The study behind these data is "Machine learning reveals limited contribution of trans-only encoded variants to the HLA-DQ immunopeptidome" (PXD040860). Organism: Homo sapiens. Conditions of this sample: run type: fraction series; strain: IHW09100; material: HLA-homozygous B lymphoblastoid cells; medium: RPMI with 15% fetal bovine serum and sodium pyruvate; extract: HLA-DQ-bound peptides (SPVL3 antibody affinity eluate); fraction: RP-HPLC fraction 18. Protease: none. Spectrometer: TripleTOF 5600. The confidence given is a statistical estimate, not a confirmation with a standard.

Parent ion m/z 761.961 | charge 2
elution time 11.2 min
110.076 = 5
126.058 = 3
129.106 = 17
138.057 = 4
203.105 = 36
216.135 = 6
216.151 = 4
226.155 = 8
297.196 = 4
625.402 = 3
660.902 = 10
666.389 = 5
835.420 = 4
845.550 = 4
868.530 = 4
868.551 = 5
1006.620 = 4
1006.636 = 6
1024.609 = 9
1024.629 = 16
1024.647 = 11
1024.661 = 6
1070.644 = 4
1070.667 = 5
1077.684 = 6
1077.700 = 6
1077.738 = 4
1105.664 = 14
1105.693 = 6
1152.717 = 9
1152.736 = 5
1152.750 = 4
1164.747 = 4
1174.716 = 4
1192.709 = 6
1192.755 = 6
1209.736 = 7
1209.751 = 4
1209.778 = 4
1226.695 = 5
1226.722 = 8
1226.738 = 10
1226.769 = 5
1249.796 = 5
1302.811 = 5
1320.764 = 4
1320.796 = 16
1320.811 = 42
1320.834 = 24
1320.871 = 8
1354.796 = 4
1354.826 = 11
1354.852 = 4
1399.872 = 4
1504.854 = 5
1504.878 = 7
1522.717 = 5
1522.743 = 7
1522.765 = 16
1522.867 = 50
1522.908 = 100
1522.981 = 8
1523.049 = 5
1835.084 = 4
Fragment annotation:
- y2, 203.105
- y10, 1070.644
- y12, 1226.722
- y13, 1354.826
- b3, 297.196
- b7, 666.389
- b10, 1006.620
- b11, 1105.693
- b12, 1192.709
- b13, 1320.811
- b13^2, 660.902
- b12-H2O, 1174.716
- b13-H2O, 1302.811
- b14-H2O, 1399.872
- a11, 1077.700
- precursor, 1522.908
Likeliest peptide: APKGVNVRIAVSKPS
Match confidence: 99%
PTMs: none
Calculated mass: 1521.8991 Da
Explained intensity: 40%
Bond coverage: 8 of 14
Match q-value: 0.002
From protein: 5'-3' exonuclease PLD3 (PLD3, Q8IV08)
Stretches of unproven order: A1-P2, G4-V5, N6-V7, R8-A10, P14-S15